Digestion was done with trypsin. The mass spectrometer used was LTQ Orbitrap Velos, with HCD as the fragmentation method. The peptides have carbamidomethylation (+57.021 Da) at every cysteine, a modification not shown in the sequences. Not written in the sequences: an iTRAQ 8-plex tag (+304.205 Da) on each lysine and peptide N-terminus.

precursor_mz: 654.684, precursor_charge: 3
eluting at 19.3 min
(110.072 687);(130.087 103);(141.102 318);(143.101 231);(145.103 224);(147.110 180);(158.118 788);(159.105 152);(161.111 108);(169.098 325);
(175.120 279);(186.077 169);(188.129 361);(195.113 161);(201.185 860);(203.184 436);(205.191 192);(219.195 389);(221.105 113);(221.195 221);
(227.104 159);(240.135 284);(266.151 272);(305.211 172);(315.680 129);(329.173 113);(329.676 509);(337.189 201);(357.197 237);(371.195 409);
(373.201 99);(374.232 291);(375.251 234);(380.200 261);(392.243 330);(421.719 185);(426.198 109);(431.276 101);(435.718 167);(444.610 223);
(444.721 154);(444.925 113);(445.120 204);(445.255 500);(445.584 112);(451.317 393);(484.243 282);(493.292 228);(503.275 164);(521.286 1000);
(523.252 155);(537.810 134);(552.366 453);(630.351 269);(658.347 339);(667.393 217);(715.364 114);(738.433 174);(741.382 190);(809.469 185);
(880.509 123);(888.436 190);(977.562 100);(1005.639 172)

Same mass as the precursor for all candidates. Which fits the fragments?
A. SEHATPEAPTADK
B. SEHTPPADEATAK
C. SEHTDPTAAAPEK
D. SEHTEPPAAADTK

D, which is SEHTEPPAAADTK. A count of matched b and y ions gives 6 for A, 6 for B, 6 for C and 15 for D.

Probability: 99%
Annotated peaks: y1 = 451.317, y2 = 552.366, y3 = 667.393, y4 = 738.433, y5 = 809.469, y6 = 880.509, y7 = 977.562, y8²⁺ = 537.810, b1 = 392.243, b2 = 521.286, b3 = 658.347, b3²⁺ = 329.676, b4²⁺ = 380.200, b5 = 888.436, b5²⁺ = 444.721, b2-H2O = 503.275, b4-H2O = 741.382, b4-H2O²⁺ = 371.195, b5-H2O²⁺ = 435.718, b6-H2O²⁺ = 484.243, a2 = 493.292, a3 = 630.351, internal-PA-CO = 141.102, internal-PA = 169.098, internal-PP = 195.113, internal-EP = 227.104, internal-PAA = 240.135, internal-PPA = 266.151, internal-PPAA = 337.189, internal-PAAAD = 426.198, internal-PPAAAD = 523.252, imm H = 110.072, intact tag = 305.211